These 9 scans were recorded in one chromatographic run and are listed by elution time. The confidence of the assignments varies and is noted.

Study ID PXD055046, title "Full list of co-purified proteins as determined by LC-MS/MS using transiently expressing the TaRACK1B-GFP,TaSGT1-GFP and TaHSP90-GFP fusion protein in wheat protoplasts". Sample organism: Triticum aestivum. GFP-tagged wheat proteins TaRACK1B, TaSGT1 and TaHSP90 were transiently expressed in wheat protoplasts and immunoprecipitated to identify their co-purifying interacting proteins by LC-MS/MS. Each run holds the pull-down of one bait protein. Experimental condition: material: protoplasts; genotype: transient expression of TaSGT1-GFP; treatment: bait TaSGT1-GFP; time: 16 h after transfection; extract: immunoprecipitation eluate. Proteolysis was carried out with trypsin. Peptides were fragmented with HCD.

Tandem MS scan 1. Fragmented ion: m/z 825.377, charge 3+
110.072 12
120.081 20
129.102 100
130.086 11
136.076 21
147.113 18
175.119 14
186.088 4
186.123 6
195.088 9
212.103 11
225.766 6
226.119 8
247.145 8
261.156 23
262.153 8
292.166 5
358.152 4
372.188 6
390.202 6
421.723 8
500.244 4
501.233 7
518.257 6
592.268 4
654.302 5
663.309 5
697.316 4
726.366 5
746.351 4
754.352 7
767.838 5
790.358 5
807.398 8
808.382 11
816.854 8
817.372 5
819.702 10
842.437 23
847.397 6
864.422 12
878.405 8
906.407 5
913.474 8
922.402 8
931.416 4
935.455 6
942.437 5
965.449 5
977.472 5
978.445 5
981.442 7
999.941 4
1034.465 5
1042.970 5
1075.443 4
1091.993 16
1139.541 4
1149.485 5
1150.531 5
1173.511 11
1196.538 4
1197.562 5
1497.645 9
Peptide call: KYGQDATNVGDEGGFAPNIQENK and a sodium ion in place of a proton (+21.982 Da), position not fixed by the fragments
Conf.: strong
Ion assignments: 129.102 is y1-18, 842.437 is y7, 261.156 is y2, 136.076 is immonium Y, 120.081 is immonium F, 147.113 is y1, 1091.993 is y21(2+), 212.103 is internal PN, 130.086 is y1-17, 1173.511 is y22(2+), 819.702 is precursor-17(3+), 1497.645 is y14, 421.723 is y7(2+), 816.854 is b16(2+), 913.474 is y8, 878.405 is b8, 922.402 is b18(2+), 501.233 is y4-17, 390.202 is y3, 372.188 is y3-18, 518.257 is y4, 292.166 is b2, 1042.970 is b20(2+), 663.309 is b6, 790.358 is y15-17(2+), 977.472 is b9, 906.407 is y17(2+), 654.302 is y12-18(2+), 1034.465 is b20-17(2+), 500.244 is y4-18, 592.268 is b5, 186.088 is internal GQ, 746.351 is b7-18

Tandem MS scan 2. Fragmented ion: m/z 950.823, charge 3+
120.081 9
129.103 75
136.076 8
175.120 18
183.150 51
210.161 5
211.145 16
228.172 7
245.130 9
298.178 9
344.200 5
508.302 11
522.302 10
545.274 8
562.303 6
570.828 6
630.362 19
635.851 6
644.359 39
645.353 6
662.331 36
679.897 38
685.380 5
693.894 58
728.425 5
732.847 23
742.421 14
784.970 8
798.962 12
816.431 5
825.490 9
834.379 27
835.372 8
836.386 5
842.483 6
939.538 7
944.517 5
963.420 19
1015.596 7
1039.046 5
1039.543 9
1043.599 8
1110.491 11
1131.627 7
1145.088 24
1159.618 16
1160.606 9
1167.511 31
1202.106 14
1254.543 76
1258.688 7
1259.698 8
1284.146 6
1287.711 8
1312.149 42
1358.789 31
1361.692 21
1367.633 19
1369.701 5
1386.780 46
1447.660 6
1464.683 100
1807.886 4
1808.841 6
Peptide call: KVGYNPDK(+42.05)VPFVPISGFEGDNMIER
Conf.: strong
Chemical formula: C130H200N32O38S | Monoisotopic mass: 2849.4422 Da
Ion assignments: 1464.683 is y13, 1254.543 is y11, 693.894 is b12(2+), 1386.780 is b12, 1312.149 is y23(2+), 644.359 is b11(2+), 662.331 is y5, 1358.789 is a12, 1167.511 is y10, 834.379 is y7, 1145.088 is y20(2+), 732.847 is y13(2+), 1361.692 is y24(2+), 1367.633 is y12, 963.420 is y8, 175.120 is y1, 211.145 is b2-17, 742.421 is b13(2+), 1202.106 is y21(2+), 798.962 is b14(2+), 1110.491 is y9, 522.302 is b9(2+), 298.178 is internal PIS, 1039.543 is y18(2+)+i, 120.081 is immonium F, 245.130 is internal PF, 1287.711 is b11, 545.274 is b5-17, 136.076 is immonium Y, 1043.599 is b9, 1015.596 is a9, 228.172 is b2, 570.828 is b10(2+), 842.483 is b15(2+), 562.303 is b5, 1447.660 is y13-17, 635.851 is b11-17(2+), 1039.046 is y18(2+), 344.200 is internal VPF, 685.380 is b12-17(2+), 944.517 is b8, 210.161 is b2-18, 1807.886 is y16

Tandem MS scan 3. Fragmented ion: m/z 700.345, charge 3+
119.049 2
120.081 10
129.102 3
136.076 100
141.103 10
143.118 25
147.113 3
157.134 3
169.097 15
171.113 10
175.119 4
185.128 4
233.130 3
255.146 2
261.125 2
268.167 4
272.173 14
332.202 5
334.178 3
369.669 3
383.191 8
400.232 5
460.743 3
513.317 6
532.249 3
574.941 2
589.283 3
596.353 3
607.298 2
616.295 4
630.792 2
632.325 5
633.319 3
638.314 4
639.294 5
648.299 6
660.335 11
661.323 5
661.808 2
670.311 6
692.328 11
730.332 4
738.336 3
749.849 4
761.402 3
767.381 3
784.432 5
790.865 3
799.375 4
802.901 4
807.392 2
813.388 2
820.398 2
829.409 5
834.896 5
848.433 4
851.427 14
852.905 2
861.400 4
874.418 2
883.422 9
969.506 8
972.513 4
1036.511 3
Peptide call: GIYPAVDPLDSTSTM(+15.99)LQPR with a sodium ion in place of a proton (+21.982 Da); the site is not settled
Conf.: strong
Ion assignments: 136.076 is immonium Y, 143.118 is a2, 169.097 is internal PA, 272.173 is y2, 851.427 is y16-64(2+), 171.113 is b2, 141.103 is internal PA-28, 883.422 is y16(2+), 513.317 is y4, 834.896 is y15(2+), 784.432 is y7-64, 400.232 is y3, 972.513 is y9-64, 268.167 is internal PAV, 799.375 is y14(2+), 175.119 is y1, 802.901 is y15-64(2+), 848.433 is y7, 749.849 is y13(2+), 233.130 is internal YP-28, 596.353 is y5-64, 761.402 is y6, 767.381 is y14-64(2+), 334.178 is b3, 1036.511 is y9, 738.336 is b7, 589.283 is y16(3+), 790.865 is y14-17(2+), 874.418 is y16-18(2+), 261.125 is internal YP, 255.146 is y2-17

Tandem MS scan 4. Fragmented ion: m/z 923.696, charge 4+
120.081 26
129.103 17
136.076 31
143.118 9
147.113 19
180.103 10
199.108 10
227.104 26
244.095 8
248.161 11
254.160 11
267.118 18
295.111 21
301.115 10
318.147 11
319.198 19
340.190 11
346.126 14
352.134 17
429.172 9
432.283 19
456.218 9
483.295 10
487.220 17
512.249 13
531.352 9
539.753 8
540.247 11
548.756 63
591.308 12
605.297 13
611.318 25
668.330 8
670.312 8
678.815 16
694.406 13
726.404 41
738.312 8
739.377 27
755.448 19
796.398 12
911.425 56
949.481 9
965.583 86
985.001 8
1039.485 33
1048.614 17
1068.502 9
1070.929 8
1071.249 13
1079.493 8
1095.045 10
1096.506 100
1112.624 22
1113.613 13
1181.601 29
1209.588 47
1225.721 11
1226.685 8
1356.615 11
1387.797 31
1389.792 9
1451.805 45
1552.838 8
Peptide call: none found

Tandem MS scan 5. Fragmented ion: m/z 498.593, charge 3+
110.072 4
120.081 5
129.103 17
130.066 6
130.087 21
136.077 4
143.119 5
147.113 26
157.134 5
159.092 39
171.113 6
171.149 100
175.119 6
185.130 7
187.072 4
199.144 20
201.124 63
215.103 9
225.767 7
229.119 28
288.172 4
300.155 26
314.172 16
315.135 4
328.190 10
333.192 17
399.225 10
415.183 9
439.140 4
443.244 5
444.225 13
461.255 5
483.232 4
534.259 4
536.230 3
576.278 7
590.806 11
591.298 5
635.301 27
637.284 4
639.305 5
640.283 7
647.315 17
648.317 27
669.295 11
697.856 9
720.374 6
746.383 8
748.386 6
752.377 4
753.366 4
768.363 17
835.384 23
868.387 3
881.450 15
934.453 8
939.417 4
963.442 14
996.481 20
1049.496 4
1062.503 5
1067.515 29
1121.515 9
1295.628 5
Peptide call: VVDLADIVADQWK plus a sodium ion in place of a proton (+21.982 Da), site not determined
Conf.: strong
From protein: Glyceraldehyde-3-phosphate dehydrogenase (CFC21_017810, A0A9R1J303) | Residues: 389-401 | Protein's organism: Triticum aestivum
Ion assignments: 171.149 is a2, 201.124 is internal DL-28, 159.092 is immonium W, 1067.515 is y9, 229.119 is internal DL, 635.301 is b6, 648.317 is y11(2+), 300.155 is internal DLA, 147.113 is y1, 130.087 is y1-17, 996.481 is y8, 199.144 is b2, 333.192 is y2, 647.315 is y5, 129.103 is y1-18, 314.172 is b3, 444.225 is y3-17, 590.806 is y10(2+), 399.225 is internal VDLA, 328.190 is internal VDL, 215.103 is internal VD, 697.856 is y12(2+), 746.383 is y6, 576.278 is y4, 185.130 is internal LA, 171.113 is internal VA, 748.386 is b7, 157.134 is internal LA-28, 143.119 is internal VA-28, 461.255 is y3, 443.244 is y3-18, 639.305 is y11-18(2+), 1295.628 is y11, 534.259 is y9(2+), 187.072 is internal AD, 1049.496 is y9-18

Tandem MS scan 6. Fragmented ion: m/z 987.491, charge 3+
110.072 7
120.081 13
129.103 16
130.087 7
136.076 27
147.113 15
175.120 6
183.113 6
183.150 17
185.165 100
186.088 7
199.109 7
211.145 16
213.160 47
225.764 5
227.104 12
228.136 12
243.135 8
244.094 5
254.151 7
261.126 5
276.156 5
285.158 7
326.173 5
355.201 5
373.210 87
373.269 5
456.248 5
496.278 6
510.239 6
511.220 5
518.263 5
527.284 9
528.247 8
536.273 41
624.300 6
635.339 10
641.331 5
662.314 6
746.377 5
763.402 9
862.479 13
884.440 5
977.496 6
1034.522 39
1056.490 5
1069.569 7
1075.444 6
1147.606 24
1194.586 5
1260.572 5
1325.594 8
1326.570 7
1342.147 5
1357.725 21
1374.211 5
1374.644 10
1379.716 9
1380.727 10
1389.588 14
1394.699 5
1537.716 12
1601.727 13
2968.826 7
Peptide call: VIENANVIM(+15.99)ATYEDVLLGDVQVYPEK, carrying a sodium ion in place of a proton (+21.982 Da) at an undetermined site
Conf.: strong
Ion assignments: 185.165 is a2, 373.210 is y3, 213.160 is b2, 536.273 is y4, 1034.522 is y9, 136.076 is immonium Y, 1147.606 is y10, 129.103 is y1-18, 147.113 is y1, 1601.727 is b14, 862.479 is y7, 1537.716 is b14-64, 227.104 is internal PE, 228.136 is internal VQ, 635.339 is y5, 1374.644 is y24(2+), 763.402 is y6, 527.284 is b5, 243.135 is internal IE, 199.109 is internal PE-28, 130.087 is y1-17, 186.088 is internal NA, 285.158 is internal ANV, 977.496 is y8, 624.300 is b6-17, 276.156 is y2, 746.377 is y6-17, 641.331 is b6, 261.126 is internal IM(+15.99), 456.248 is b4, 244.094 is internal EN, 355.201 is y3-18, 518.263 is y4-18

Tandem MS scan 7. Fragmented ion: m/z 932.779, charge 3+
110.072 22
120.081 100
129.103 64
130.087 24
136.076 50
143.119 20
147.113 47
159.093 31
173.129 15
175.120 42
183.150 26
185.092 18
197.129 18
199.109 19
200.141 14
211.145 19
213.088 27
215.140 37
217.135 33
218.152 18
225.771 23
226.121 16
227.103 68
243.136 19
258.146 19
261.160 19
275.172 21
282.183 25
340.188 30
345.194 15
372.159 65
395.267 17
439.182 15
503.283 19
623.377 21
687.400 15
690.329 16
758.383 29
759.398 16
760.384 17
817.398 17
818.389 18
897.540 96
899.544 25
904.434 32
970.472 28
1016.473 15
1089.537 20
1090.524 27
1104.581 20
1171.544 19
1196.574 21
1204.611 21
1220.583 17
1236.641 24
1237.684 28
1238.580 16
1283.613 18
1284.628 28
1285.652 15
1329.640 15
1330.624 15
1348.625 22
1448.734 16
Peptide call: SGPYGQIFRPD(-18.01)NFVFGQSGAGNNWAK
Conf.: very weak
Close rivals: S(-18.01)GPYGQIFRPDNFVFGQSGAGNNWAK, very weak
Positional isomers that this scan does not fully resolve.
Ion assignments for the first candidate: 120.081 is immonium F, 129.103 is y1-18, 136.076 is immonium Y, 147.113 is y1, 904.434 is y9, 159.093 is immonium W, 130.087 is y1-17, 1196.574 is y22(2+), 218.152 is y2, 760.384 is y7, 817.398 is y8, 200.141 is y2-18

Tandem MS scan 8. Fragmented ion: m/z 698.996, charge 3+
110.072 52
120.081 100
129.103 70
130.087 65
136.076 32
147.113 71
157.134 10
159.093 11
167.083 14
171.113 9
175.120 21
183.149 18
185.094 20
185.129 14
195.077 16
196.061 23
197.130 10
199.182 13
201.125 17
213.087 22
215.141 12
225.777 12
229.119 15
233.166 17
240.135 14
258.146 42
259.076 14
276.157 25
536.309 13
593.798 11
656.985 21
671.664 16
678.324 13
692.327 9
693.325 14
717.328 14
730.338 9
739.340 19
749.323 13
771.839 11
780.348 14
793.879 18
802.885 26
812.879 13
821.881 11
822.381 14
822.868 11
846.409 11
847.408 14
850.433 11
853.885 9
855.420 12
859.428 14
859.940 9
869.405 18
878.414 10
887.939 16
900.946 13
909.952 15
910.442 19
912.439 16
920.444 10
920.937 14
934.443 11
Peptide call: EM(+15.99)TLGFVDLLRDDFIEK, carrying a calcium ion in place of two protons (+37.947 Da) at an undetermined site
Conf.: weak
Ion assignments: 120.081 is immonium F, 147.113 is y1, 129.103 is y1-18, 130.087 is y1-17, 258.146 is y2-18, 802.885 is y13(2+), 276.157 is y2, 213.087 is b2-64, 793.879 is y13-18(2+), 909.952 is y15(2+), 859.428 is y14(2+), 259.076 is b2-18, 693.325 is precursor-17(3+), 780.348 is b13(2+), 536.309 is y4, 900.946 is y15-18(2+), 850.433 is y14-18(2+), 771.839 is b13-17(2+), 692.327 is y11-17(2+), 853.885 is b14(2+)

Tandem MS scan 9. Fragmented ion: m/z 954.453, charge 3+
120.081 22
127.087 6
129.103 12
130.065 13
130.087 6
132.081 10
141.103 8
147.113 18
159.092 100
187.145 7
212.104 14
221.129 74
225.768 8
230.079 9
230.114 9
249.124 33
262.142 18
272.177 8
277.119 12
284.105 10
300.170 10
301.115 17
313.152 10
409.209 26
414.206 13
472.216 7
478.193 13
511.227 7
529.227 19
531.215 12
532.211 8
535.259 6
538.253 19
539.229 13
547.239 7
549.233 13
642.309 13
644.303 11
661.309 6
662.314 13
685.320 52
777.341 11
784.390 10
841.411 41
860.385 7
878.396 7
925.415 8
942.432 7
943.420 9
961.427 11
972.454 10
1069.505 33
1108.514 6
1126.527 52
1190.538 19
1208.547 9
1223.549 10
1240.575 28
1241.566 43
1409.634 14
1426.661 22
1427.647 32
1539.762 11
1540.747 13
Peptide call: TFNDALDTTQTIIWNGPMGVFEFDK isolated at M+1
Conf.: strong
Close rivals: TFNDALDTTQTIIWN(+0.98)GPMGVFEFDK, very weak
Either deamidation, or the instrument picked a heavier isotope.
Chemical formula: C130H190N30O41S | Monoisotopic mass: 2859.3425 Da
Ion assignments for the first candidate: 159.092 is immonium W, 221.129 is a2, 1126.527 is y10, 685.320 is y5, 841.411 is y7, 249.124 is b2, 1069.505 is y9, 1240.575 is y11, 409.209 is y3, 120.081 is immonium F, 1426.661 is y12, 1190.538 is b11-18, 538.253 is y4, 262.142 is y2, 147.113 is y1, 301.115 is internal NDA, 1409.634 is y12-17, 212.104 is internal TQ-18, 662.314 is b6, 549.233 is b5, 478.193 is b4, 129.103 is y1-18, 277.119 is internal FE, 531.215 is b5-18, 644.303 is b6-18, 777.341 is b7, 961.427 is b9-18, 300.170 is internal IW, 972.454 is y8, 784.390 is y6, 1223.549 is y11-17, 230.114 is internal TQ, 230.079 is internal ND, 1208.547 is b11, 532.211 is b5-17, 272.177 is internal IW-28, 860.385 is b8-18, 878.396 is b8, 130.087 is y1-17, 1108.514 is y10-18, 535.259 is y9(2+)